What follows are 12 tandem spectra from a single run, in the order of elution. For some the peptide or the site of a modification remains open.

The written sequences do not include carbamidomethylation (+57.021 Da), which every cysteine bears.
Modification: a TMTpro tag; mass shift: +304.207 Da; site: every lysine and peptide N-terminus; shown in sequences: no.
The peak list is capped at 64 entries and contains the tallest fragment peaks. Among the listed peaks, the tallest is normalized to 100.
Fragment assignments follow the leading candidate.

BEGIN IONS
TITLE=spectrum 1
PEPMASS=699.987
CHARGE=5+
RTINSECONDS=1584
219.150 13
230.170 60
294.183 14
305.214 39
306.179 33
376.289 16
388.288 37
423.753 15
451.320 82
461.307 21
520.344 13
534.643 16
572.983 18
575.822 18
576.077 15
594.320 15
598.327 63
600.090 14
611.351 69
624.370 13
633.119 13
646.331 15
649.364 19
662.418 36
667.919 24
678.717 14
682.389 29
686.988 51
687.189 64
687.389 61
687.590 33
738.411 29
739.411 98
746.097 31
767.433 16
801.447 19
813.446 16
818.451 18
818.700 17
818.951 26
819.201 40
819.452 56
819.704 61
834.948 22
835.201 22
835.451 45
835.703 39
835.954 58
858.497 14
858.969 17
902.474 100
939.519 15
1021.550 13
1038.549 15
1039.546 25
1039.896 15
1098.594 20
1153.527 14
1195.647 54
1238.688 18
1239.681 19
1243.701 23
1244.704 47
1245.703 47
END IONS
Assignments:
ion	m/z
y1 +K	451.320
y2 +C	611.351
y2^2+	306.179
y3 +A	682.389
y4 +G	739.411
y5 +Y	902.474
y7 +PV	1098.594
y8 +P	1195.647
y8^2+	598.327
y13^2+	1021.550
b10^3+	594.320
b12^3+ +SK	767.433
b14-H2O^2+	1238.688
parent-CH4SO^5+	686.988
internal-PPV	294.183
intact tag	305.214
parent-CH4SO^5+ iso1	687.189
parent-CH4SO^5+ iso2	687.389
parent-CH4SO^5+ iso3	687.590
Proposed sequence: RPMGQM(ox)KPDDSKPPVYGACK selected as M+1
Match confidence: 0.65
Not ruled out: RPM(ox)GQMKPDDSKPPVYGACK selected as M+1, 0.35
Measured neutral mass: 3494.899 Da (M+1 peak)

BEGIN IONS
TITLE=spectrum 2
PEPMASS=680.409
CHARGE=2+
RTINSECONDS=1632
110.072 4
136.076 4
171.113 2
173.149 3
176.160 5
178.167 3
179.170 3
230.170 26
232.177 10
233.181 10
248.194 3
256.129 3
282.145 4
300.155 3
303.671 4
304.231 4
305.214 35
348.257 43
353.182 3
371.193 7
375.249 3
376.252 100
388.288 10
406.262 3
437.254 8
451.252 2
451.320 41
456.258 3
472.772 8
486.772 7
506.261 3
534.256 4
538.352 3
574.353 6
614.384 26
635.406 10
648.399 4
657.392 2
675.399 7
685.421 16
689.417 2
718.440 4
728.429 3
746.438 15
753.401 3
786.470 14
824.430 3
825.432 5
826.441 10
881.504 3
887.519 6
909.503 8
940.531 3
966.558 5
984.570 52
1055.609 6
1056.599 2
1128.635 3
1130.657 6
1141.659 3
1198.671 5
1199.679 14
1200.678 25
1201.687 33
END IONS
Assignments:
ion	m/z
y1 +K	451.320
y2 +Y	614.384
y3 +A	685.421
y4 +T	786.470
y5 +T	887.519
y6 +P	984.570
b1 +A	376.252
b3 +PT	574.353
b4 +T	675.399
b5 +A	746.438
b6 +Y	909.503
y6-H2O	966.558
b4-H2O	657.392
b5-H2O	728.429
a1	348.257
a5	718.440
a6	881.504
internal-PTT-H2O	282.145
internal-PTT	300.155
internal-PTTA	371.193
internal-PTTAY	534.256
imm(Y)	136.076
intact tag	305.214
Proposed sequence: APTTAYK
Match confidence: 0.99
Not ruled out: -
Matched intensity: 60%
Backbone bonds with an ion: 6 of 6
Measured neutral mass: 1358.803 Da

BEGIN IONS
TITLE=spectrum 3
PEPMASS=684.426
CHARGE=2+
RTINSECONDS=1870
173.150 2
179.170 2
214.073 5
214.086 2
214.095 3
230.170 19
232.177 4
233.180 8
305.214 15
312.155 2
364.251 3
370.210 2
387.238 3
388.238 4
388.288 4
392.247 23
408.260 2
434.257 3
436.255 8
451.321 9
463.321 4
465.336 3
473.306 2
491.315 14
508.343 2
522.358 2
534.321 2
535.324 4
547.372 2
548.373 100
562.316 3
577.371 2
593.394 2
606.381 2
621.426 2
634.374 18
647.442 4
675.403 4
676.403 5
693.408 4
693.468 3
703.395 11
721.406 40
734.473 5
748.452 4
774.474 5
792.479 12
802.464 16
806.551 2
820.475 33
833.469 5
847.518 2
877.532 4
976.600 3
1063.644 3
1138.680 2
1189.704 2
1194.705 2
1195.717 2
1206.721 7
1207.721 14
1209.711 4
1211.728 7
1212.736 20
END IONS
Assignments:
ion	m/z
y1 +K	451.321
y2 +P	548.373
y3 +V	647.442
y4 +S	734.473
y5 +E(me)	877.532
y6 +V	976.600
b1 +S	392.247
b2 +V	491.315
b3 +E(me)	634.374
b4 +S	721.406
b5 +V	820.475
b2-H2O	473.306
b4-H2O	703.395
b5-H2O	802.464
a1	364.251
a2	463.321
a3	606.381
a4	693.408
a5	792.479
intact tag	305.214
Proposed sequence: SVE(me)SVPK
Match confidence: 0.90
Not ruled out: -
Matched intensity: 63%
Backbone bonds with an ion: 6 of 6
Measured neutral mass: 1366.837 Da

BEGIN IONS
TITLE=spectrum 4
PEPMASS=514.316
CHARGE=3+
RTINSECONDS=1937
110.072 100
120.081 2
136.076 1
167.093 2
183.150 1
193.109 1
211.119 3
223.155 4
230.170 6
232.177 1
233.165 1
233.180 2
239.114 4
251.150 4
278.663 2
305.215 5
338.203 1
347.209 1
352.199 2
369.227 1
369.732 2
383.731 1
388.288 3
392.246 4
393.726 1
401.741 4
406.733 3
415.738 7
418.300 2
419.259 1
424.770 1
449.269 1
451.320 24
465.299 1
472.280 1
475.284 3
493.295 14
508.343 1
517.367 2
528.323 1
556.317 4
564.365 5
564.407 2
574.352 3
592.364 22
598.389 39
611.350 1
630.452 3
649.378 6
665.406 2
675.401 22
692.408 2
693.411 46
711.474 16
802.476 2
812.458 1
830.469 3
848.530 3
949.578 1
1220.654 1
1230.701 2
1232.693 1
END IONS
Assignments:
ion	m/z
y1 +K	451.320
y2 +F	598.389
y3 +L	711.474
y4 +H	848.530
y4^2+	424.770
y5 +T	949.578
b1 +S	392.246
b2 +T	493.295
b3 +V	592.364
b4 +T	693.411
b5 +H	830.469
b5^2+	415.738
b6^2+ +L	472.280
b3-H2O	574.352
b4-H2O	675.401
b5-H2O	812.458
b5-H2O^2+	406.733
a2	465.299
a3	564.365
a5	802.476
internal-TH-CO	211.119
internal-HL-CO	223.155
internal-TH	239.114
internal-HL	251.150
internal-THL	352.199
imm(H)	110.072
imm(F)	120.081
intact tag	305.215
Proposed sequence: STVTHLFK
Match confidence: 0.99
Not ruled out: -
Matched intensity: 83%
Backbone bonds with an ion: 7 of 7
Measured neutral mass: 1539.926 Da

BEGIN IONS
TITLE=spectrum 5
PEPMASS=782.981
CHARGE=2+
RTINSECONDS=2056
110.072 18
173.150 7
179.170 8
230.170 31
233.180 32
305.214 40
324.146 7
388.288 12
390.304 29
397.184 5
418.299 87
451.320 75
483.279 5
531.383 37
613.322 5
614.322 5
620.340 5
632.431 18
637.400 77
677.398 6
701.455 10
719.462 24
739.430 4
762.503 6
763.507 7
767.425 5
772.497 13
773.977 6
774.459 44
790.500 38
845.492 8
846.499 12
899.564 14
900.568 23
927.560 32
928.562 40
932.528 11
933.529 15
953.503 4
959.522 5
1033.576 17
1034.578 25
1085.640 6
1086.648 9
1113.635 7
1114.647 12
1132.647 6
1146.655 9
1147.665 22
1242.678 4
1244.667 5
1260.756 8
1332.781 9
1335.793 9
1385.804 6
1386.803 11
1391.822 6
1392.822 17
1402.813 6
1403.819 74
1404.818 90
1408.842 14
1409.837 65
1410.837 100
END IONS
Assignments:
ion	m/z
y1 +K	451.320
y2 +W	637.400
y3 +H	774.459
y4 +A	845.492
y5 +S	932.528
y6 +T	1033.576
y7 +I	1146.655
b1 +L	418.299
b2 +I	531.383
b3 +T	632.431
b4 +S	719.462
b5 +A	790.500
b6 +H	927.560
b7 +W	1113.635
b4-H2O	701.455
b5-H2O	772.497
a1	390.304
a5	762.503
a6	899.564
a7	1085.640
internal-HW	324.146
internal-TSAH	397.184
imm(H)	110.072
intact tag	305.214
a5 iso1	763.507
y4 iso1	846.499
a6 iso1	900.568
b6 iso1	928.562
y5 iso1	933.529
y6 iso1	1034.578
a7 iso1	1086.648
b7 iso1	1114.647
y7 iso1	1147.665
Proposed sequence: LITSAHWK selected as M+1
Match confidence: 0.99
Not ruled out: -
Matched intensity: 58%
Backbone bonds with an ion: 7 of 7
Measured neutral mass: 1563.947 Da (M+1 peak)

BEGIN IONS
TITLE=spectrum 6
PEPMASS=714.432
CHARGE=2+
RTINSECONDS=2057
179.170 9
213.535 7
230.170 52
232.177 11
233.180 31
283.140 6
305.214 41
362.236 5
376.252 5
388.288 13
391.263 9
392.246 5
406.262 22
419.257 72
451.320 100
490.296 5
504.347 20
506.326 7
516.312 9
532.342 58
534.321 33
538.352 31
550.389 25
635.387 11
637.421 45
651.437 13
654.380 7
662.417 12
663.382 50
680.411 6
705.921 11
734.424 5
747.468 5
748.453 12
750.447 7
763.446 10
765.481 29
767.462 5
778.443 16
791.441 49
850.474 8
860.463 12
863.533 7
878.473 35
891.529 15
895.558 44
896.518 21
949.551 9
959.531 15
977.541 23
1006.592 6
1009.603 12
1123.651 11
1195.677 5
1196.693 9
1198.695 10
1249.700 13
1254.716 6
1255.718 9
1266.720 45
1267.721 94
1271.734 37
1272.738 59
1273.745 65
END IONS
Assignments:
ion	m/z
y1 +K	451.320
y2 +V	550.389
y3 +S	637.421
y4 +Q	765.481
y5 +M	896.518
y6 +L	1009.603
b1 +N	419.257
b2 +L	532.342
b3 +M	663.382
b4 +Q	791.441
b5 +S	878.473
b6 +V	977.541
y4-H2O	747.468
y4-NH3	748.453
b5-H2O	860.463
b6-H2O	959.531
a1	391.263
a2	504.347
a3	635.387
a4	763.446
a5	850.474
a6	949.551
parent-NH3^2+	705.921
intact tag	305.214
Proposed sequence: NLMQSVK
Match confidence: 0.99
Not ruled out: -
Matched intensity: 47%
Backbone bonds with an ion: 6 of 6
Measured neutral mass: 1426.849 Da

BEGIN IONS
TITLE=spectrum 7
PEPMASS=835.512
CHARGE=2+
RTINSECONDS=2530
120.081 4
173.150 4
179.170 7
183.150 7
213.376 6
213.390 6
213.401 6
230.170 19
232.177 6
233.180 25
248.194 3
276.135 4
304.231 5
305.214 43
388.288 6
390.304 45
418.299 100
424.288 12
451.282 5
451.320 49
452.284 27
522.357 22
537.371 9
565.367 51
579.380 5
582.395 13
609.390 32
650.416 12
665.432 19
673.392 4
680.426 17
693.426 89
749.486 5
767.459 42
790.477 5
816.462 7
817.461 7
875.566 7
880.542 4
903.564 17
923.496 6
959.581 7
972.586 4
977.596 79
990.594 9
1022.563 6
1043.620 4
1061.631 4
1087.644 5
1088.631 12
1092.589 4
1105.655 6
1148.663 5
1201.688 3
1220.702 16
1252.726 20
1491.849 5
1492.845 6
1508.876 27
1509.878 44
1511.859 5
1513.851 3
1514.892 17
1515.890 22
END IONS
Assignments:
ion	m/z
y1 +K	451.320
y2 +A	522.357
y3 +S	609.390
y4 +A	680.426
y5 +S	767.459
y6 +I	880.542
y7 +P	977.596
y8 +Q	1105.655
y9 +F	1252.726
b1 +I	418.299
b2 +F	565.367
b3 +Q	693.426
b4 +P	790.477
b5 +I	903.564
b6 +S	990.594
b7 +A	1061.631
b8 +S	1148.663
y7-H2O	959.581
y8-H2O	1087.644
y8-NH3	1088.631
b6-H2O	972.586
b7-H2O	1043.620
b9-H2O	1201.688
a1	390.304
a2	537.371
a3	665.432
a5	875.566
internal-FQ	276.135
imm(F)	120.081
intact tag	305.214
Proposed sequence: IFQPISASAK
Match confidence: 0.99
Not ruled out: -
Matched intensity: 67%
Backbone bonds with an ion: 9 of 9
Measured neutral mass: 1669.009 Da

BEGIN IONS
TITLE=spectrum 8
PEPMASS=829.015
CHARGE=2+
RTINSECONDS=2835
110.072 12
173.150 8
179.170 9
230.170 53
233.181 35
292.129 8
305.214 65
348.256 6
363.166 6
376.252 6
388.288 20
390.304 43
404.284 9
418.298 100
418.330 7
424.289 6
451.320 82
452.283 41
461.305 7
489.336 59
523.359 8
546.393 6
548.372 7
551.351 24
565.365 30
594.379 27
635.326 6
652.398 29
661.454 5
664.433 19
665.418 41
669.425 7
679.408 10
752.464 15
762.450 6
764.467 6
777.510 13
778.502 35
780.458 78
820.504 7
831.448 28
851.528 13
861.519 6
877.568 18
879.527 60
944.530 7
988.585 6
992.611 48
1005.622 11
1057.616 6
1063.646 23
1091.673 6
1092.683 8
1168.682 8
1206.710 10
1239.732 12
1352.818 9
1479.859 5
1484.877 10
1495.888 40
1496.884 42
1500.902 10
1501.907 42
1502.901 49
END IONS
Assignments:
ion	m/z
y1 +K	451.320
y2 +E(me)	594.379
y3 +A	665.418
y4 +L	778.502
y5 +V	877.568
y6 +Q	1005.622
y7 +Y	1168.682
y8 +A	1239.732
b1 +L	418.298
b2 +A	489.336
b3 +Y	652.398
b4 +Q	780.458
b5 +V	879.527
b6 +L	992.611
b7 +A	1063.646
b8 +E(me)	1206.710
b4-H2O	762.450
b5-H2O	861.519
a1	390.304
a4	752.464
a5	851.528
parent-NH3^2+	820.504
internal-YQ	292.129
internal-AYQ	363.166
intact tag	305.214
Proposed sequence: LAYQVLAE(me)K
Match confidence: 0.90
Not ruled out: -
Matched intensity: 56%
Backbone bonds with an ion: 8 of 8
Measured neutral mass: 1656.015 Da

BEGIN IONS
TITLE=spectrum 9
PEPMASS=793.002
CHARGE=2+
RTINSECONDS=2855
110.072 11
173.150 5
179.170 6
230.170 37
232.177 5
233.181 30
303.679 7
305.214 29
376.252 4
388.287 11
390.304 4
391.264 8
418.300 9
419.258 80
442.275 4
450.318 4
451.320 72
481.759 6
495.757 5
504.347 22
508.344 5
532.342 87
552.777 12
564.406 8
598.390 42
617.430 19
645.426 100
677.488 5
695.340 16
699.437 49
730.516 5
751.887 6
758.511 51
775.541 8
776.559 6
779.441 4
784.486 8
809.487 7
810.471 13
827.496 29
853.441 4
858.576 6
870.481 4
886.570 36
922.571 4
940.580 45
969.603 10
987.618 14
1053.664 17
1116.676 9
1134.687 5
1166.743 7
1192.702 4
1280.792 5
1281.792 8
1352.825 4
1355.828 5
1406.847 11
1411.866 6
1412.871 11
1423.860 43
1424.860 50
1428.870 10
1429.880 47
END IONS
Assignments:
ion	m/z
y1 +K	451.320
y2 +F	598.390
y3 +T	699.437
y4 +Q	827.496
y5 +L	940.580
y6 +I	1053.664
y7 +L	1166.743
b1 +N	419.258
b2 +L	532.342
b3 +I	645.426
b4 +L	758.511
b5 +Q	886.570
b6 +T	987.618
b7 +F	1134.687
y4-H2O	809.487
y4-NH3	810.471
y5-H2O	922.571
b6-H2O	969.603
b7-H2O	1116.676
a1	391.264
a2	504.347
a3	617.430
a4	730.516
a5	858.576
parent-NH3^2+	784.486
intact tag	305.214
Proposed sequence: NLILQTFK
Match confidence: 0.99
Not ruled out: -
Matched intensity: 64%
Backbone bonds with an ion: 7 of 7
Measured neutral mass: 1583.989 Da

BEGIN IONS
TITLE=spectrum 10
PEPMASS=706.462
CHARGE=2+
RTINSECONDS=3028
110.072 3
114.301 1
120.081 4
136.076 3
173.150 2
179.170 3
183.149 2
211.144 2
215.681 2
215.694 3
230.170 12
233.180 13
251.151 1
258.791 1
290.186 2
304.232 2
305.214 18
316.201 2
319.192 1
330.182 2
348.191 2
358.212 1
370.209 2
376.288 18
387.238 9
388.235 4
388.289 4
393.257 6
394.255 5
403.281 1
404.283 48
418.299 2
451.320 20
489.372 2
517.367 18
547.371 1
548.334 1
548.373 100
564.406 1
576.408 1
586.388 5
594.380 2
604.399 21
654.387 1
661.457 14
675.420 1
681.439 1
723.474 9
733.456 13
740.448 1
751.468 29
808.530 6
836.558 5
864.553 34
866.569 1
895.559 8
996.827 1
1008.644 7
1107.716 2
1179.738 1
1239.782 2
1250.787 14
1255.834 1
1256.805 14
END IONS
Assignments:
ion	m/z
y1 +K	451.320
y2 +P	548.373
y3 +L	661.457
y4 +F	808.530
y5 +S	895.559
y6 +L	1008.644
b1 +V	404.283
b2 +L	517.367
b3 +S	604.399
b4 +F	751.468
b5 +L	864.553
b3-H2O	586.388
b4-H2O	733.456
a1	376.288
a2	489.372
a3	576.408
a4	723.474
a5	836.558
internal-LP-CO	183.149
internal-LP	211.144
internal-LSF-H2O	330.182
internal-LSF	348.191
internal-FLP	358.212
imm(F)	120.081
intact tag	305.214
Proposed sequence: VLSFLPK
Match confidence: 0.99
Not ruled out: -
Matched intensity: 75%
Backbone bonds with an ion: 6 of 6
Measured neutral mass: 1410.909 Da

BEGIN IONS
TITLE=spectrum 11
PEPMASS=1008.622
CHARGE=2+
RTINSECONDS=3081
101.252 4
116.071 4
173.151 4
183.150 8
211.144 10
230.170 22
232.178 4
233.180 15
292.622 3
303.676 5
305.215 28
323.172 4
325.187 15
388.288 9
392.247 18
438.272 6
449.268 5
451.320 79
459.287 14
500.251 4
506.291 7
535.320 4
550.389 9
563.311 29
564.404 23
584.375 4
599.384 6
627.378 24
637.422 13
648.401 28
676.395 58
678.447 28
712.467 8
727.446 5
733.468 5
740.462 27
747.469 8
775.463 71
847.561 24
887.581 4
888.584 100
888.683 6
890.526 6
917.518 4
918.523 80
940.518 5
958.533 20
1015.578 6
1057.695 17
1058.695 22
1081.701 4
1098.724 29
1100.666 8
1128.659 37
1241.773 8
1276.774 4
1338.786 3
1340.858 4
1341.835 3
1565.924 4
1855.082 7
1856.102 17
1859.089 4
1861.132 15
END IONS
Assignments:
ion	m/z
y1 +K	451.320
y2 +I	564.404
y3 +N	678.447
y5 +PL	888.584
y7 +PI	1098.724
y8 +E(me)	1241.773
y9 +V	1340.858
b1 +S	392.247
b2 +G	449.268
b3 +G	506.291
b4 +G	563.311
b5 +I	676.395
b6 +V	775.463
b7 +E(me)	918.523
b8 +P	1015.578
b9 +I	1128.659
b11 +PL	1338.786
b13 +NI	1565.924
y7-NH3	1081.701
y11-NH3^2+	747.469
a5	648.401
a7	890.526
a9	1100.666
internal-PI-CO	183.150
internal-PI	211.144
internal-PLN	325.187
internal-IPLN	438.272
internal-PIPLN	535.320
intact tag	305.215
Proposed sequence: SGGGIVE(me)PIPLNIK
Match confidence: 0.90
Not ruled out: -
Matched intensity: 68%
Backbone bonds with an ion: 12 of 13
Measured neutral mass: 2015.229 Da

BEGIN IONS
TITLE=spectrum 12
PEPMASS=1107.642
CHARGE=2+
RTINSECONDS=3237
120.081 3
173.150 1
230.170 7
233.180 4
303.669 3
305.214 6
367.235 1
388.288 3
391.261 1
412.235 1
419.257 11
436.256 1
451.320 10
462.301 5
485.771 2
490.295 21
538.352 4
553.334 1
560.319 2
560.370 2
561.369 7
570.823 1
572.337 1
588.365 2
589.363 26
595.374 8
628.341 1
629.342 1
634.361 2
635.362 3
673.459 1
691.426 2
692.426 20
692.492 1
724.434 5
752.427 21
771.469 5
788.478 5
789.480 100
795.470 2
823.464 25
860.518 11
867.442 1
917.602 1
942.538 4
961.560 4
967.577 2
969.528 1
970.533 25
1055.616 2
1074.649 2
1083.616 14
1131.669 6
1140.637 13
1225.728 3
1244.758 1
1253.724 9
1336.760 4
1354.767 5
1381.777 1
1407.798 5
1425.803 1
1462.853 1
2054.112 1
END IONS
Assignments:
ion	m/z
y1 +K	451.320
y2 +S	538.352
y3 +G	595.374
y4 +P	692.426
y5 +P	789.480
y6 +A	860.518
y7 +T	961.560
y8 +L	1074.649
y9 +G	1131.669
y10 +L	1244.758
y12 +AF	1462.853
b1 +N	419.257
b2 +A	490.295
b3 +V	589.363
b4 +Y	752.427
b5 +A	823.464
b6 +F	970.533
b7 +L	1083.616
b8 +G	1140.637
b9 +L	1253.724
b10 +T	1354.767
b11 +A	1425.803
y5-H2O	771.469
b3-NH3	572.337
b10-H2O	1336.760
b11-H2O	1407.798
a1	391.261
a2	462.301
a3	561.369
a4	724.434
a5	795.470
a6	942.538
a7	1055.616
a9	1225.728
imm(F)	120.081
intact tag	305.214
Proposed sequence: NAVYAFLGLTAPPGSK
Match confidence: 0.99
Not ruled out: -
Matched intensity: 88%
Backbone bonds with an ion: 15 of 15
Measured neutral mass: 2213.269 Da

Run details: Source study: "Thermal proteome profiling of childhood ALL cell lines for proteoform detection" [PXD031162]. The sample originates from Homo sapiens. Thermal proteome profiling of 20 childhood B cell precursor acute lymphoblastic leukemia cell lines was used to detect functional proteoform groups from peptide melting curves and to link proteoform thermal stability to drug sensitivity. Each TMTpro 16-plex set combines eight heating temperatures (41–63 °C) of two cell lines and was deeply fractionated by HiRIEF before LC-MS/MS. The sample: material: cells; health: childhood B cell precursor acute lymphoblastic leukemia; extract: soluble protein after heat treatment; fraction: 56. Proteolysis: trypsin. The instrument was Q Exactive HF, and the fragmentation method was HCD.